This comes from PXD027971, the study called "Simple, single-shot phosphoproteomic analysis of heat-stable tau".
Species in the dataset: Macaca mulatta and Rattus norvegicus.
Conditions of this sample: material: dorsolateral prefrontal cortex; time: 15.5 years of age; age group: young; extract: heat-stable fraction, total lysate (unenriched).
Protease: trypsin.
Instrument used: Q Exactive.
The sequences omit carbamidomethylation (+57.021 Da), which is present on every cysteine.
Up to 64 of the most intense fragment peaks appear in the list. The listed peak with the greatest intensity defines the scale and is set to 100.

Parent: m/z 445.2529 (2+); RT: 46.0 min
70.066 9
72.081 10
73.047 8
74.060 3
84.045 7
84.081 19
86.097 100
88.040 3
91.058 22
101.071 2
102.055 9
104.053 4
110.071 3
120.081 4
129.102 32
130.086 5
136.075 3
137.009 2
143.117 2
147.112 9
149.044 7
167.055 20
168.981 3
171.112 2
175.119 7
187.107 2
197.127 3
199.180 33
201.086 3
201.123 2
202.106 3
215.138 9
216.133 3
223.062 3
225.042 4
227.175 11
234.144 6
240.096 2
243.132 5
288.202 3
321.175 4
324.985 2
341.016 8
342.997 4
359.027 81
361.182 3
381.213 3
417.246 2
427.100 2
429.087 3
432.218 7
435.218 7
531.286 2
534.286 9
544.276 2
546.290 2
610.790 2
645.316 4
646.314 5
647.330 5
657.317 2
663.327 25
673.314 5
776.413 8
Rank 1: LLEVNSSK (0.99)
Elemental formula: C38H68N10O14 | Precursor mass error: -0.4 ppm | Intensity explained: 54% | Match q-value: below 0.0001 | Order not shown by the fragments: none
Fragment assignments: immonium L/I = 86.097, a(2) = 199.180, y(1)-H2O = 129.102, y(6) = 663.327, immonium K-NH3 = 84.081, b(2) = 227.175, immonium V = 72.081, y(1) = 147.112, internal LE-CO = 215.138, y(5) = 534.286, immonium E = 102.055, y(7) = 776.413, immonium E-H2O = 84.045, y(4) = 435.218, y(2) = 234.144, y(1)-NH3 = 130.086, internal LE = 243.132, y(3) = 321.175, y(6)-H2O = 645.316, y(2)-H2O = 216.133